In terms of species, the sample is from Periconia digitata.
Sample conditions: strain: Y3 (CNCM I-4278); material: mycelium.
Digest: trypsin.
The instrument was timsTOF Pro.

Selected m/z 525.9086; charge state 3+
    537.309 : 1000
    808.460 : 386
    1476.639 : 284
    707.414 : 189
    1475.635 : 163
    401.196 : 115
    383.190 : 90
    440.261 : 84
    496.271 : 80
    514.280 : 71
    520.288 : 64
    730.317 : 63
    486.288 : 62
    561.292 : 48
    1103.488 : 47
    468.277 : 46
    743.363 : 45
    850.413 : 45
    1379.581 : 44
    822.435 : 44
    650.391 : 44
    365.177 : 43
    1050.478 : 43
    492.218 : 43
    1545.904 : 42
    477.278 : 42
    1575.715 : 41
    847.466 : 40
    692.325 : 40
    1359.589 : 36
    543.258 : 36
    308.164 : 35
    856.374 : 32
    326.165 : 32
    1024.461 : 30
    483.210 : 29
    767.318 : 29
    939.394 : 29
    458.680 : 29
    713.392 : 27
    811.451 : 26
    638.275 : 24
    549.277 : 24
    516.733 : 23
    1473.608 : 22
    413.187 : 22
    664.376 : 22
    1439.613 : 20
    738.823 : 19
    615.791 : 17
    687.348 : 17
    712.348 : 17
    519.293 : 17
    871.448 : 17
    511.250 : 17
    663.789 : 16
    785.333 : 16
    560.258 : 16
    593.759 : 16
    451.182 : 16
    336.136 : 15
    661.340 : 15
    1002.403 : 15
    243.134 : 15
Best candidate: VPEEPPAAEASLADR and an aluminium ion in place of three protons (+23.958 Da), position not fixed by the fragments
Confidence: 0.90
Runners-up: none in contention
Protein match: AMP-activated protein kinase glycogen-binding domain-containing protein (PDIGIT_LOCUS15635, A0A9W4USU9); Location: 553-567; Observed mass: 1574.704 Da
Interpreted peaks:
| m/z | ion |
|---|---|
| 308.164 | b3-H2O |
| 326.165 | b3 |
| 561.292 | y5 |
| 730.317 | y14-NH3(2+) |
| 738.823 | y14(2+) |
| 767.318 | y7-H2O |
| 785.333 | y7 |
| 856.374 | y8 |
| 1024.461 | y10 |
| 1103.488 | y11-H2O |
| 1379.581 | y13 |
| 1476.639 | y14 |
| 1575.715 | p |